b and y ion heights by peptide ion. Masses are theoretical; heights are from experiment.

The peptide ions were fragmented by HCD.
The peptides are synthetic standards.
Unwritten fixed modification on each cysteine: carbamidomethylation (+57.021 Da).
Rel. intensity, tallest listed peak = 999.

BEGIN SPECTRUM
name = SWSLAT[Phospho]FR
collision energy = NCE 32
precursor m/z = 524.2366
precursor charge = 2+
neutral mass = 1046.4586
|m/z|相対強度|帰属|
|---:|---:|---:|
|175.119|250|y1|
|274.119|909|b2|
|322.187|470|y2|
|361.151|170|b3|
|503.201|50|y3|
|574.238|120|y4|
|687.323|170|y5|
|774.355|999|y6|
END SPECTRUM

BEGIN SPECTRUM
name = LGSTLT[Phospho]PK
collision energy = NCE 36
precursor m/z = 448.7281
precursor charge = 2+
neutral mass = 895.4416
|m/z|相対強度|帰属|
|---:|---:|---:|
|147.113|210|y1|
|171.113|270|b2|
|244.166|999|y2|
|258.145|40|b3|
|425.180|50|y3|
|538.264|80|y4|
|639.311|80|y5|
|726.343|70|y6|
|783.365|230|y7|
END SPECTRUM

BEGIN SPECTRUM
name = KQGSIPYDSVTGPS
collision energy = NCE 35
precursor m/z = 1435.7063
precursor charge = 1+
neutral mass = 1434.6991
|m/z|相対強度|帰属|
|---:|---:|---:|
|203.103|180|y2|
|257.161|80|b2|
|260.124|90|y3|
|314.182|50|b3|
|361.172|150|y4|
|401.214|80|b4|
|460.240|40|y5|
|514.298|769|b5|
|547.272|40|y6|
|611.351|40|b6|
|662.299|30|y7|
|774.414|160|b7|
|825.362|10|y8|
|889.441|450|b8|
|922.415|999|y9|
|976.473|140|b9|
|1035.499|50|y10|
|1075.542|250|b10|
|1176.589|140|b11|
|1179.553|20|y12|
|1233.611|100|b12|
END SPECTRUM

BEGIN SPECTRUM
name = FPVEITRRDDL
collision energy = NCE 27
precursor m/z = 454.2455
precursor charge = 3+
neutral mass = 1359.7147
|m/z|相対強度|帰属|
|---:|---:|---:|
|132.102|10|y1|
|245.128|30|b2|
|444.749|40|y7^2+|
|509.270|140|y8^2+|
|558.804|500|y9^2+|
|607.330|999|y10^2+|
END SPECTRUM

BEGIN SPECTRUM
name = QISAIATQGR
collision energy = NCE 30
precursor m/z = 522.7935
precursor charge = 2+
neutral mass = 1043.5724
|m/z|相対強度|帰属|
|---:|---:|---:|
|175.119|40|y1|
|232.140|40|y2|
|242.150|120|b2|
|323.188|20|y6^2+|
|329.182|30|b3|
|360.199|50|y3|
|400.219|20|b4|
|461.247|220|y4|
|532.284|729|y5|
|645.368|300|y6|
|716.405|150|y7|
|803.437|999|y8|
|916.521|30|y9|
END SPECTRUM

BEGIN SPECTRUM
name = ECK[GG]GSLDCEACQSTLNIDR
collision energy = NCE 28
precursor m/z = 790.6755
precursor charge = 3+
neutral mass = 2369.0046
|m/z|相対強度|帰属|
|---:|---:|---:|
|175.119|240|y1|
|290.081|120|b2|
|290.146|140|y2|
|403.230|120|y3|
|517.273|470|y4|
|532.218|120|b3|
|553.767|170|y9^2+|
|597.232|90|b9^2+|
|630.357|350|y5|
|632.750|50|b10^2+|
|731.405|450|y6|
|789.356|110|b6|
|818.437|999|y7|
|904.383|130|b7|
|946.495|609|y8|
|1064.414|70|b8|
|1106.526|579|y9|
|1177.563|240|y10|
|1193.456|70|b9|
|1264.493|210|b10|
|1306.606|80|y11|
END SPECTRUM

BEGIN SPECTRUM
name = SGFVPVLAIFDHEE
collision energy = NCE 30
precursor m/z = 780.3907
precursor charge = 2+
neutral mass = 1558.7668
|m/z|相対強度|帰属|
|---:|---:|---:|
|292.129|999|b3|
|391.198|110|b4|
|414.162|90|y3|
|488.250|20|b5|
|529.189|80|y4|
|585.295|160|y10^2+|
|587.319|10|b6|
|634.830|30|y11^2+|
|676.257|140|y5|
|789.341|100|y6|
|860.378|130|y7|
|973.463|160|y8|
|1072.531|40|y9|
|1169.584|729|y10|
|1268.652|20|y11|
END SPECTRUM